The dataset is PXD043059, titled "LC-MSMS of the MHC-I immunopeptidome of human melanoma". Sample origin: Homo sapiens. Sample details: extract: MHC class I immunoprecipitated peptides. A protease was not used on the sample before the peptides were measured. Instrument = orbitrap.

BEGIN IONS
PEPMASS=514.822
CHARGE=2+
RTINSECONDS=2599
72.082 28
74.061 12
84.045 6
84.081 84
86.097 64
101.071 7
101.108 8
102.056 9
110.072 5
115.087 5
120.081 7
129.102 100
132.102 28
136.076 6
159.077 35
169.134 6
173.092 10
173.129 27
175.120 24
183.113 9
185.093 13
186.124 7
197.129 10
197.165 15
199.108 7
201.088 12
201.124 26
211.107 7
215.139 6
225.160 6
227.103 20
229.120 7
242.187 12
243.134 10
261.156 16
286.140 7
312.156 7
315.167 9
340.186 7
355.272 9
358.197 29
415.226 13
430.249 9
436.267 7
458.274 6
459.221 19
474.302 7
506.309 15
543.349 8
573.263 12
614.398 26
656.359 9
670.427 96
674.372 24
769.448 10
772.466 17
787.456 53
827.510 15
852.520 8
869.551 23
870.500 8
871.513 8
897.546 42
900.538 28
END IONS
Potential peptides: {"KLIKTSPEL": 0.99}
Modified residues: none
Formula: C47H85N11O14
Intensity explained: 42%
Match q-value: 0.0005
Source protein: Tubulin--tyrosine ligase (TTL, Q8NG68)
Fragment matches: [(74.06, "immonium T"), (84.05, "immonium E-H2O"), (84.08, "immonium K-NH3"), (86.10, "immonium L/I"), (101.11, "a1"), (102.06, "immonium E"), (132.10, "y1"), (225.16, "b2-NH3"), (242.19, "b2"), (243.13, "y2-H2O"), (286.14, "int TSP"), (340.19, "y3-H2O"), (355.27, "b3"), (358.20, "y3"), (506.31, "p-NH3++"), (656.36, "y6-H2O"), (674.37, "y6"), (769.45, "y7-H2O"), (787.46, "y7"), (869.55, "a8"), (897.55, "b8"), (900.54, "y8")]